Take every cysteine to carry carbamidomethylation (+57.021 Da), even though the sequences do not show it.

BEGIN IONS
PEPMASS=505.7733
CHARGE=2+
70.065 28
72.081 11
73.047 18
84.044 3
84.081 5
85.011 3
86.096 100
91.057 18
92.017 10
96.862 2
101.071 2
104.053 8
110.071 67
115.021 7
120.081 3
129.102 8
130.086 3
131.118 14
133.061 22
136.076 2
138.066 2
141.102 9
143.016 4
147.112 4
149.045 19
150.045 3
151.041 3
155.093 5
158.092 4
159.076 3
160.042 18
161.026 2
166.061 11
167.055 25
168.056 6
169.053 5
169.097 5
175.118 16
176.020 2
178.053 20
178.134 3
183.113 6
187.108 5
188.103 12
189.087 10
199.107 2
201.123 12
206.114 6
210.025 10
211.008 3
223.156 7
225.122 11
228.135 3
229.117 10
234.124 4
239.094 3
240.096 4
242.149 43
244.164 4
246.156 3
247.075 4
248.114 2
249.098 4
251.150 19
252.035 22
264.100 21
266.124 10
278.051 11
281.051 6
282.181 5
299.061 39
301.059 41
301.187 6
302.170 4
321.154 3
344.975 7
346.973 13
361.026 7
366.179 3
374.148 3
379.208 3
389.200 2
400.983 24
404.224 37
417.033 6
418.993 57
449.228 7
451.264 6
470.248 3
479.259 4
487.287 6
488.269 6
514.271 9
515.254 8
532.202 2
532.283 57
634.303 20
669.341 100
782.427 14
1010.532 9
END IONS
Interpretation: LDIHQGTAR (very high, 99%)
Calculated monoisotopic mass: 1009.5305 Da
Precursor error: +1.5 ppm
Matched intensity: 37%
Backbone bonds with an ion: 7 of 8
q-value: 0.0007
Protein match: EF-hand domain-containing protein D1 (Efhd1, Q9D4J1)
Protein positions: 64-72
Protein's organism: Mus musculus
Observed mass: 1009.532 Da
Stretches of unproven order: G6-T7
Ions assigned: 86.096: imm(L/I), 669.341: y6, 110.071: imm(H), 532.283: y5, 404.224: y4, 175.118: y1, 782.427: y7, 201.123: a2, 229.117: b2, 514.271: y5-H2O, 1010.532: p, 515.254: y5-NH3, 449.228: y8 2+, 451.264: a4, 479.259: b4, 158.092: y1-NH3, 84.044: imm(Q-NH3), 246.156: y2, 379.208: internal IHQ, 101.071: imm(Q)

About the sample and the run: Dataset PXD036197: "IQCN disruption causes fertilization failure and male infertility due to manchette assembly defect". The sample originates from Mus musculus. The sample was digested using trypsin. The instrument used was Q Exactive HF. Fragment peaks have been charge-reduced to 1+ wherever their charge could be determined.